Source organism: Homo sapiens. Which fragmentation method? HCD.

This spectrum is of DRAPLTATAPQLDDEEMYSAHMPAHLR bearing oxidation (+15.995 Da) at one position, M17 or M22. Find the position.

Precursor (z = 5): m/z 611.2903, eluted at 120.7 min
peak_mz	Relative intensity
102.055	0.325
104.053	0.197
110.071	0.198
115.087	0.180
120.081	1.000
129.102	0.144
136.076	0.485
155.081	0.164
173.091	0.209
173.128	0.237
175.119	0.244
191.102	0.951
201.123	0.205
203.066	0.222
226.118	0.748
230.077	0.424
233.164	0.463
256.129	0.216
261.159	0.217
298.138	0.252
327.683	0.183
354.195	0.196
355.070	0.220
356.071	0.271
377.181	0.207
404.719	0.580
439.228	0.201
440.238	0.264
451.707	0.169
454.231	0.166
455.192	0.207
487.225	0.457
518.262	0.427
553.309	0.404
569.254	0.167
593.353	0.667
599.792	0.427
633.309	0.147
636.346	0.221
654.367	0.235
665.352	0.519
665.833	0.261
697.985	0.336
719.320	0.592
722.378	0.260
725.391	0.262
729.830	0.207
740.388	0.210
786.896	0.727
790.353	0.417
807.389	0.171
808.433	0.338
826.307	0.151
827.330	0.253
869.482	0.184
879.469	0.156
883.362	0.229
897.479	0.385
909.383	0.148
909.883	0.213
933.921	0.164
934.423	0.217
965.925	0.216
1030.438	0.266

With the modification on M22 there is a fit to y9++ at 518.262, y10++ at 599.792 and y6 at 740.388; with it on M17 there is not. The modification sits at M22, so the peptide is DRAPLTATAPQLDDEEMYSAHM(+15.99)PAHLR.

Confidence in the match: 0.99
Explained peaks: 593.353 -> y5, 719.320 -> y18+++, 404.719 -> b8-H2O++, 136.076 -> immonium Y, 518.262 -> y9++, 599.792 -> y10++, 553.309 -> b5, 897.479 -> b9, 808.433 -> b8-H2O, 102.055 -> immonium E, 440.238 -> b9-H2O++, 725.391 -> b7, 175.119 -> y1, 636.346 -> b6-H2O, 934.423 -> y16-CH4SO++ isotope, 965.925 -> y16++, 909.883 -> y15++ isotope, 740.388 -> y6, 729.830 -> y12++, 439.228 -> y7++, 110.071 -> immonium H, 104.053 -> immonium M, 354.195 -> b7-H2O++, 869.482 -> a9, 327.683 -> b6++, 569.254 -> int. PQLDD, 454.231 -> int. PQLD, 933.921 -> y16-CH4SO++, 879.469 -> b9-H2O, 909.383 -> y15++